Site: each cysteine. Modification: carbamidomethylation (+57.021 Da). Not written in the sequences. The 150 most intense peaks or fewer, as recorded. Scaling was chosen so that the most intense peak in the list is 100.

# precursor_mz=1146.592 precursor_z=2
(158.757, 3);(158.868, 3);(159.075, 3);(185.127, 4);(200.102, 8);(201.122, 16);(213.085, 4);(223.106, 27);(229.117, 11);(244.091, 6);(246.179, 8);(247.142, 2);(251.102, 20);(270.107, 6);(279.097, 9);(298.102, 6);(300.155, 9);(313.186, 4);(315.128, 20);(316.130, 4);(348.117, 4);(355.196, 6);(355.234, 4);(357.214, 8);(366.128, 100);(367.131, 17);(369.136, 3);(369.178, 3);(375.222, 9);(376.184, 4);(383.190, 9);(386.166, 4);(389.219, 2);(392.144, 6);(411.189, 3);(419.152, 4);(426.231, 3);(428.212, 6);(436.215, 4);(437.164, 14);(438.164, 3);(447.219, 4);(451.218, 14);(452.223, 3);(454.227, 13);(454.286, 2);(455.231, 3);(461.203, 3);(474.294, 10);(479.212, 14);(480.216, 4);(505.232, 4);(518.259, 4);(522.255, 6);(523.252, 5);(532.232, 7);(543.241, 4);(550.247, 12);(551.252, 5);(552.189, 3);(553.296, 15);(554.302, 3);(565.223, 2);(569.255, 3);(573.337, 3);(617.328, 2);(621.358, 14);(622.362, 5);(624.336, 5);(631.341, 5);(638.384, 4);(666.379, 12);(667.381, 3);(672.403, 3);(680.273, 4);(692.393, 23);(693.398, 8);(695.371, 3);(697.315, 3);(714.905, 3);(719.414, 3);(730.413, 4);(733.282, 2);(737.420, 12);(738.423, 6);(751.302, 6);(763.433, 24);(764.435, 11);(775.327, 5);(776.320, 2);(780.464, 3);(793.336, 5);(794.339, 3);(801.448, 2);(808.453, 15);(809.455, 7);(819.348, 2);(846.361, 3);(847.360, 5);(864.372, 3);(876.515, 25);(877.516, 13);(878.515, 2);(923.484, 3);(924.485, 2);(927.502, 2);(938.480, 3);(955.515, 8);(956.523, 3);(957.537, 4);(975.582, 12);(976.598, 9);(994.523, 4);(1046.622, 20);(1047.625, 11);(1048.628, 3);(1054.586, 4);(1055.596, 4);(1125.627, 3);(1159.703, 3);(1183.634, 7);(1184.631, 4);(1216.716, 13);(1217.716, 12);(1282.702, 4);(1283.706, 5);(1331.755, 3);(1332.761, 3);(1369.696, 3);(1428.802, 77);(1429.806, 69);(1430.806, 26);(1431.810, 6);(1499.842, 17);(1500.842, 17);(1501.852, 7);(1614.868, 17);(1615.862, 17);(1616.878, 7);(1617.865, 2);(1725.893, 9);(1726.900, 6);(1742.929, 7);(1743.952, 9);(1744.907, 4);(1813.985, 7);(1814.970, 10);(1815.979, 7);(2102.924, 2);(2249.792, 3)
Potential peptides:
  SYDIAQDAPDGLAVLAAFVEVK 0.99
Mods: none
Bonds covered: 19 of 21
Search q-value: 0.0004
Precursor neutral mass: 2291.169 Da
Stretches of unproven order: S1-Y2, V21-K22
Peak annotations: IA internal 185.127, AQ internal 200.102, DI-CO internal 201.122, PD internal 213.085, a2 223.106, DI internal 229.117, QD internal 244.091, y2 246.179, FV internal 247.142, b2 251.102, PDG internal 270.107, YD internal 279.097, DIA internal 300.155, IAQ internal 313.186, AQD internal 315.128, AQD internal isotope 316.130, b3-H2O 348.117, AVLA internal 355.234, y3-H2O 357.214, b3 366.128, b3 isotope 367.131, y3 375.222, FVE internal 376.184, PDGL internal 383.190, AQDA internal 386.166, AAFV internal 389.219, DIAQ internal 428.212, AFVE internal 447.219, a4 451.218, a4 isotope 452.223, PDGLA internal 454.227, PDGLA internal isotope 455.231, b4-H2O 461.203, y4 474.294, b4 479.212, b4 isotope 480.216, a5 522.255, b5 550.247, b5 isotope 551.252, PDGLAV internal 553.296, PDGLAV internal isotope 554.302, y5 621.358, y5 isotope 622.362, y13++ 666.379, y6 692.393, y6 isotope 693.398, y14++ 714.905, y7 763.433, y7 isotope 764.435, b7-H2O 775.327, b7 793.336, b7 isotope 794.339, b8-H2O 846.361, b8 864.372, y8 876.515, y8 isotope 877.516, y8 2nd isotope 878.515, y19-NH3++ 955.515, y9 975.582, y10 1046.622, y10 isotope 1047.625, y10 2nd isotope 1048.628, y11 1159.703, y12 1216.716, y12 isotope 1217.716, y13 1331.755, y13 isotope 1332.761, y14 1428.802, y14 isotope 1429.806, y14 2nd isotope 1430.806, y14 3rd isotope 1431.810, y15 1499.842, y15 isotope 1500.842, y15 2nd isotope 1501.852, y16 1614.868, y16 isotope 1615.862, y16 2nd isotope 1616.878, y17-NH3 1725.893, y17-NH3 isotope 1726.900, y17 1742.929

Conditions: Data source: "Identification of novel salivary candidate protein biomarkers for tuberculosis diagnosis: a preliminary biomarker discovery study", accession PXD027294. The sample material stems from Homo sapiens. Proteins were subjected to digestion with trypsin. The measurements used Q Exactive as the mass spectrometer and HCD for fragmentation.